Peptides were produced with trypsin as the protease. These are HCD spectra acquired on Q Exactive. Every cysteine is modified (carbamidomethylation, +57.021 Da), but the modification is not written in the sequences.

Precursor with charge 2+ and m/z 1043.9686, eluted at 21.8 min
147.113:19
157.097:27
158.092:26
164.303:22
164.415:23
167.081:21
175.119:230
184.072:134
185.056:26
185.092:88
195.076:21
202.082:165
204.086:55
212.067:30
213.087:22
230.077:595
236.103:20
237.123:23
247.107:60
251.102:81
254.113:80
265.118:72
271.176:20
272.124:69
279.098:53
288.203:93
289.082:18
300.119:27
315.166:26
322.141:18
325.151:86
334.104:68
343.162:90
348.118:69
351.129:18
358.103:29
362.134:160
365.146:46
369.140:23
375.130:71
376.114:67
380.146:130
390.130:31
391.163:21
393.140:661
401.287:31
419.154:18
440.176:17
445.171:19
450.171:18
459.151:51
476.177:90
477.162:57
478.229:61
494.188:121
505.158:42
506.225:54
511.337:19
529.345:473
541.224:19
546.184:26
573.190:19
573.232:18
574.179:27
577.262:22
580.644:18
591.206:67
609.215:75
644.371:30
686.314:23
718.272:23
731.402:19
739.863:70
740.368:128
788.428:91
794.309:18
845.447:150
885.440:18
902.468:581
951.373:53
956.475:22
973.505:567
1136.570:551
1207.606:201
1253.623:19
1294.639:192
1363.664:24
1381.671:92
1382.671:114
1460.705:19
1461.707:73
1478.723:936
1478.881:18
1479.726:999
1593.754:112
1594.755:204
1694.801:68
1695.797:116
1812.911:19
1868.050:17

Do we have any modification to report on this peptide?
No, none.

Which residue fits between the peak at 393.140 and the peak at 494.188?
Observed 101.048, residue mass 101.048, matched to threonine (T).

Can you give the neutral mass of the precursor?
2085.923 Da, i.e. (m/z − 1.00728) × 2.

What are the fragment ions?
157.097 [int. PS-CO], 158.092 [y1-NH3], 167.081 [int. PS-H2O], 175.119 [y1], 185.092 [int. PS], 202.082 [a2], 212.067 [b2-H2O], 213.087 [int. DP], 230.077 [b2], 237.123 [int. YT-CO], 247.107 [int. YT-H2O], 251.102 [int. DY-CO], 254.113 [int. PSS-H2O], 265.118 [int. YT], 271.176 [y2-NH3], 272.124 [int. PSS], 279.098 [int. DY], 288.203 [y2], 300.119 [int. DPS], 322.141 [int. SAY], 343.162 [int. PSSA], 362.134 [int. DYT-H2O], 365.146 [a3], 375.130 [b3-H2O], 376.114 [b3-NH3], 380.146 [int. DYT], 393.140 [b3], 401.287 [y3], 476.177 [b4-H2O], 477.162 [b4-NH3], 494.188 [b4], 506.225 [int. PSSAY], 511.337 [y4-H2O], 529.345 [y4], 577.262 [int. PSSAYA], 591.206 [b5-H2O], 609.215 [b5], 644.371 [y5], 731.402 [y6], 739.863 [y15++], 788.428 [y7], 845.447 [y8], 885.440 [y9-NH3], 902.468 [y9], 951.373 [b9], 956.475 [y10-NH3], 973.505 [y10], 1136.570 [y11], 1207.606 [y12], 1294.639 [y13], 1363.664 [y14-H2O], 1381.671 [y14], 1382.671 [y14 iso1], 1460.705 [y15-H2O], 1461.707 [y15-NH3], 1478.723 [y15], 1479.726 [y15 iso1], 1593.754 [y16], 1594.755 [y16 iso1], 1694.801 [y17], 1695.797 [y17 iso1]

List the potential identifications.
NDYTDPSSAYAGGGSDQIIR
Probability: 0.99